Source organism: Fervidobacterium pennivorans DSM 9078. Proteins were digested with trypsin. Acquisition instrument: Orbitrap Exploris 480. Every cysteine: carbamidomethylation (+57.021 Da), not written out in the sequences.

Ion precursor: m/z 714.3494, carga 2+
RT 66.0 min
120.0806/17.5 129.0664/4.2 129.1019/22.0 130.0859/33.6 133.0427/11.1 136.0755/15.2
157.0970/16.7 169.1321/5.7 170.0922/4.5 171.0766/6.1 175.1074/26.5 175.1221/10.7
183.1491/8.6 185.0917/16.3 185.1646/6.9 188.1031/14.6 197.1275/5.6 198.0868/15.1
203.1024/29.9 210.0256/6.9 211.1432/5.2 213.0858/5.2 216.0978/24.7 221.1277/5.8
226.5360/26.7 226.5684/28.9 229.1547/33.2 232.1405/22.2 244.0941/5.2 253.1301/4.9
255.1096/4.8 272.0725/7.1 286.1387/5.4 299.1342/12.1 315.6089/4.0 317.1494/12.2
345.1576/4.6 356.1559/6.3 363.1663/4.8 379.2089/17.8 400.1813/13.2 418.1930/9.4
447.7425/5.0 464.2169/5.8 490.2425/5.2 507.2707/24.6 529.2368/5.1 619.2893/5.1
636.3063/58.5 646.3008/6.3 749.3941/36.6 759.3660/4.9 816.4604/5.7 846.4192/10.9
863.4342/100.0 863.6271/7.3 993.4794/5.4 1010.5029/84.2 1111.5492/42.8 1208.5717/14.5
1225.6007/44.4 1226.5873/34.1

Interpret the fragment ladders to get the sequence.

Precursor record: m/z 714.3494 | charge 2+ | neutral mass 1426.684 Da.

Beginning at water plus a proton (19.018), read the y ions from the C-terminus:
y1 175.1221: +156.1043 = R
y2 232.1405: +57.0184 = G
y3 379.2089: +147.0684 = F
y4 507.2707: +128.0618 = Q
y5 636.3063: +129.0356 = E
y6 749.3941: +113.0878 = L/I
y7 863.4342: +114.0401 = N
y8 1010.5029: +147.0687 = F
y9 1111.5492: +101.0463 = T
y10 1225.6007: +114.0515 = N
Interval from the last y ion to the full peptide (MH+): 202.09 = a gap that could be A + M, or T + T

b ions, from the N-terminus, starting at a proton (1.007):
b2 203.1024: +202.0951 = a gap that could be A + M, or T + T
b3 317.1494: +114.0470 = N
b4 418.1930: +101.0436 = T

Putting the steps together: <gap 202.0951>NTFNLEQFGR. This is not a full sequence. Read L as L or I.

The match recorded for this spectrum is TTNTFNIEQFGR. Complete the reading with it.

TT accounts for the 202.0951 gap (calc. 202.095).
The whole peptide comes to 1426.684 Da, against 1426.684 measured.

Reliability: 99%
Marked peaks: y1 (175.1221), y2 (232.1405), y3 (379.2089), y4 (507.2707), y5 (636.3063), y6 (749.3941), y7 (863.4342), y8 (1010.5029), y9 (1111.5492), y10 (1225.6007), b2 (203.1024), b3 (317.1494), b4 (418.1930), y4-NH3 (490.2425), y5-NH3 (619.2893), y7-NH3 (846.4192), y8-NH3 (993.4794), y10-NH3 (1208.5717), b2-H2O (185.0917), b3-H2O (299.1342), b4-H2O (400.1813), a2 (175.1074), internal TN-CO (188.1031), internal TN-H2O (198.0868), internal TN (216.0978), internal NTF-H2O (345.1576), internal NTF (363.1663), internal TNTF (464.2169), imm. F (120.0806)